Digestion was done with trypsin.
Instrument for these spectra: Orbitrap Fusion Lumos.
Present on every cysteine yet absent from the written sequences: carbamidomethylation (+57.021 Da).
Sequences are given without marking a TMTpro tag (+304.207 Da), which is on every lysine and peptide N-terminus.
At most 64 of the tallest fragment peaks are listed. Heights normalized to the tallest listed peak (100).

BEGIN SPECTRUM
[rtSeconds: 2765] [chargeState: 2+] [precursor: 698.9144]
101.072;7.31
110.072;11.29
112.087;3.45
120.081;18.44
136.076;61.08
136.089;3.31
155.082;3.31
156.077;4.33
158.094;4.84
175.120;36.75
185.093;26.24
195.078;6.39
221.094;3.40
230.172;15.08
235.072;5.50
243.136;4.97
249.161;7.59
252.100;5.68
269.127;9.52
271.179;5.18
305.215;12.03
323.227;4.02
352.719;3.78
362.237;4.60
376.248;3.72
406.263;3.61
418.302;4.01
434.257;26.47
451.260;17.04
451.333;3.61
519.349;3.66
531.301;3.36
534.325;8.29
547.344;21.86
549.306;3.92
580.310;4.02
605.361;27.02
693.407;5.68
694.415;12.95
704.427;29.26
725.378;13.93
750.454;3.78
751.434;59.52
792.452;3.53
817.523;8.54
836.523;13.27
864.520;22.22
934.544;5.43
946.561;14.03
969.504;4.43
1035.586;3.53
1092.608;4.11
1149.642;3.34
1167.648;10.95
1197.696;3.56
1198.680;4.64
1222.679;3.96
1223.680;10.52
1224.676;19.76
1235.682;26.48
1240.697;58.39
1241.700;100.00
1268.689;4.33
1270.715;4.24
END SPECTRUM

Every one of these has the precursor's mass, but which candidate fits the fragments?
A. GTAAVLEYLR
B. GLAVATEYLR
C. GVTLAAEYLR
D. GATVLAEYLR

A
Matches (b and y ions) = 13 for A, 8 for B, 8 for C and 9 for D.

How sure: 99%
Interpreted peaks:
* 136.076 = imm Y
* 175.120 = y1
* 704.427 = b5
* 605.361 = b4
* 451.260 = y3
* 946.561 = b7
* 305.215 = intact tag
* 817.523 = b6
* 534.325 = b3
* 934.544 = y8
* 271.179 = y2-NH3
* 158.094 = y1-NH3
* 362.237 = b1
* 580.310 = y4
* 1222.679 = b9
* 792.452 = y6
* 1035.586 = y9
* 112.087 = imm R-NH3